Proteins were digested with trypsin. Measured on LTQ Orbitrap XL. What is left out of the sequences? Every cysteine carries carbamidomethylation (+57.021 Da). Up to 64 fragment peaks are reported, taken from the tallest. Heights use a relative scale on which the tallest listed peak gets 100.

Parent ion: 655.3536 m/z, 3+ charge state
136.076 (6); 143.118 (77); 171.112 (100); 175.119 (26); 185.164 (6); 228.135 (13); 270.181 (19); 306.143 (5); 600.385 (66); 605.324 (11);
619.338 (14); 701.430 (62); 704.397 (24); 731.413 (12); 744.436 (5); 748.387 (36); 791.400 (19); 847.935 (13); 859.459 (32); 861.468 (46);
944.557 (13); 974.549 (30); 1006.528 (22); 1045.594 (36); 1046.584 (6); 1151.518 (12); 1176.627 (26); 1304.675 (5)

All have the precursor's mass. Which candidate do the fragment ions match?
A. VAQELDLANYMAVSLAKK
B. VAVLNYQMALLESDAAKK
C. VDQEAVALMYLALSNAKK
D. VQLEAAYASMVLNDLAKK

Answer B: VAVLNYQMALLESDAAKK. Matches among the b and y ions: 1 for A, 11 for B, 1 for C and 1 for D.

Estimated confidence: very high, 99%
Assignments:
619.338	y_6
748.387	y_7
861.468	y_8
974.549	y_9
1045.594	y_10
1176.627	y_11
1304.675	y_12
791.400	y_14^2
847.935	y_15^2
171.112	b_2
270.181	b_3
143.118	a_2
228.135	internal LN
136.076	imm. Y